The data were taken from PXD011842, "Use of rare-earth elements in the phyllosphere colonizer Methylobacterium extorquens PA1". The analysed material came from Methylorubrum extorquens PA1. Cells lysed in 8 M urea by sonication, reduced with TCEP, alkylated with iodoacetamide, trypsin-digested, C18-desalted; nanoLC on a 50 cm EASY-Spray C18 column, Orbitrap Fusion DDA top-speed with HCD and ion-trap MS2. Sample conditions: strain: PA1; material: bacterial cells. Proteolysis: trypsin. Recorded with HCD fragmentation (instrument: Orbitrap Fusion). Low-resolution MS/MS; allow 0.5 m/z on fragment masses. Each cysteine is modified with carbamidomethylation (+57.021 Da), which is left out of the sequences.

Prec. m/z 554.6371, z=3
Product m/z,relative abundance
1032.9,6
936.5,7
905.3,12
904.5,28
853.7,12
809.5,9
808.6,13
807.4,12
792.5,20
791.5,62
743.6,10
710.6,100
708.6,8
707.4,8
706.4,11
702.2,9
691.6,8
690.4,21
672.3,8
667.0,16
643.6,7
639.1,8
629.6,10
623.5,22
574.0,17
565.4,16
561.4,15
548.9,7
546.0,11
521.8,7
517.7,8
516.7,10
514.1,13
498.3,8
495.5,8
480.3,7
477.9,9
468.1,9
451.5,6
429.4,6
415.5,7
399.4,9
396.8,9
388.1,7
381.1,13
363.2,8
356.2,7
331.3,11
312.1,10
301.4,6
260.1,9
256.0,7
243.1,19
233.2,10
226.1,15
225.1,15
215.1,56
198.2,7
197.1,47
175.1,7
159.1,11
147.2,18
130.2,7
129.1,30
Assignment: EISSVNKITETEALK, 0.99
Mods: none; Molecular formula: C71H124N18O27; Bonds covered: 10 of 14; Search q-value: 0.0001; Observed mass: 1660.889 Da
Peak assignments:
- y1-H2O, 129.1
- y1, 147.2
- a2, 215.1
- b2, 243.1
- y2, 260.1
- b3-H2O, 312.1
- y3, 331.3
- b9-H2O^2, 477.9
- b5-H2O, 498.3
- prec-H2O^3, 548.9
- y5, 561.4
- y10^2, 574.0
- y11^2, 623.5
- y6, 690.4
- y6 13C, 691.6
- b13^2 or y13-NH3^2, 702.2
- y13^2, 710.6
- y7, 791.5
- y7 13C, 792.5
- y8, 904.5
- y8 13C, 905.3